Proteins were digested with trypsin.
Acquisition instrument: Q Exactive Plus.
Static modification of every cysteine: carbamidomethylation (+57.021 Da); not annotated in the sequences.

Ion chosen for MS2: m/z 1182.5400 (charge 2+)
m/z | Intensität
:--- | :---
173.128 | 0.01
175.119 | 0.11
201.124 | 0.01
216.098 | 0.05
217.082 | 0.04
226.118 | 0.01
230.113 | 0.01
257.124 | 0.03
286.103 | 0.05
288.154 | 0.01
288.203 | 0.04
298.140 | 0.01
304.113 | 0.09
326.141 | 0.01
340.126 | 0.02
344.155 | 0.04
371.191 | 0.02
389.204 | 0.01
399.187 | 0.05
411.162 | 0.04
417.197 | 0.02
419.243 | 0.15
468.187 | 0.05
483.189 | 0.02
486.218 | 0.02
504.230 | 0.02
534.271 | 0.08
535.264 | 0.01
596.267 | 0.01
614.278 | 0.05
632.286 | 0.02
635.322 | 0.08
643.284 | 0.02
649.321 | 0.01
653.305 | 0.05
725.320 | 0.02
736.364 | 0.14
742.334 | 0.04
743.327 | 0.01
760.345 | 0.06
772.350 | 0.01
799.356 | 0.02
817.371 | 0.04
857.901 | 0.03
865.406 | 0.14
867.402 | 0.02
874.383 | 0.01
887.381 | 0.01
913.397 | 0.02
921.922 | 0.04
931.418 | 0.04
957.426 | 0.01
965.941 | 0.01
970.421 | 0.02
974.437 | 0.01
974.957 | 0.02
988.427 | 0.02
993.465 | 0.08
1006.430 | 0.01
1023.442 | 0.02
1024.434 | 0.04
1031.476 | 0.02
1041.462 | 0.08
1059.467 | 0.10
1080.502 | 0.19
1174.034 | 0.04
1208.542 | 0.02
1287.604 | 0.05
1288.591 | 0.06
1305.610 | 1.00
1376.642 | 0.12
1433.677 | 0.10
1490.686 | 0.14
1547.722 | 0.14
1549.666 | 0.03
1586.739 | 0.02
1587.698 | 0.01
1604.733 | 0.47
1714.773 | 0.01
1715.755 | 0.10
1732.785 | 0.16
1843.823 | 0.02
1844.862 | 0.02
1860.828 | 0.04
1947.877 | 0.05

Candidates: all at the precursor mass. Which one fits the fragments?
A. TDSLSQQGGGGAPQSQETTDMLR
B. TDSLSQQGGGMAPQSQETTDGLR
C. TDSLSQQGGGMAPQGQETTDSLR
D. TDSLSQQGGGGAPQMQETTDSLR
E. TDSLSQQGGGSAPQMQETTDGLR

Answer: A

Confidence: high
Matched peaks:
| m/z | ion |
|---|---|
| 173.128 | internal SL-CO |
| 175.119 | y1 |
| 201.124 | internal SL |
| 216.098 | internal SQ |
| 217.082 | b2 |
| 226.118 | internal PQ |
| 257.124 | internal QQ |
| 286.103 | b3-H2O |
| 288.154 | internal SLS |
| 288.203 | y2 |
| 304.113 | b3 |
| 344.155 | internal SQQ |
| 389.204 | a4 |
| 399.187 | b4-H2O |
| 417.197 | b4 |
| 419.243 | y3 |
| 486.218 | b5-H2O |
| 504.230 | b5 |
| 534.271 | y4 |
| 614.278 | b6-H2O |
| 632.286 | b6 |
| 635.322 | y5 |
| 653.305 | y11^2 |
| 736.364 | y6 |
| 742.334 | b7-H2O |
| 743.327 | b7-NH3 |
| 760.345 | b7 |
| 799.356 | b8-H2O |
| 817.371 | b8 |
| 857.901 | y17-H2O^2 |
| 865.406 | y7 |
| 874.383 | b9 |
| 913.397 | b10-H2O |
| 921.922 | y18-H2O^2 |
| 931.418 | b10 |
| 965.941 | y19-NH3^2 |
| 970.421 | b11-H2O |
| 974.437 | y19^2 |
| 988.427 | b11 |
| 993.465 | y8 |
| 1031.476 | a12 |
| 1041.462 | b12-H2O |
| 1059.467 | b12 |
| 1080.502 | y9 |
| 1174.034 | precursor-NH3^2 |
| 1208.542 | y10 |
| 1287.604 | y11-H2O |
| 1288.591 | y11-NH3 |
| 1305.610 | y11 |
| 1376.642 | y12 |
| 1433.677 | y13 |
| 1490.686 | y14 |
| 1547.722 | y15 |
| 1586.739 | y16-H2O |
| 1587.698 | y16-NH3 |
| 1604.733 | y16 |
| 1714.773 | y17-H2O |
| 1715.755 | y17-NH3 |
| 1732.785 | y17 |
| 1843.823 | y18-NH3 |
| 1860.828 | y18 |
| 1947.877 | y19 |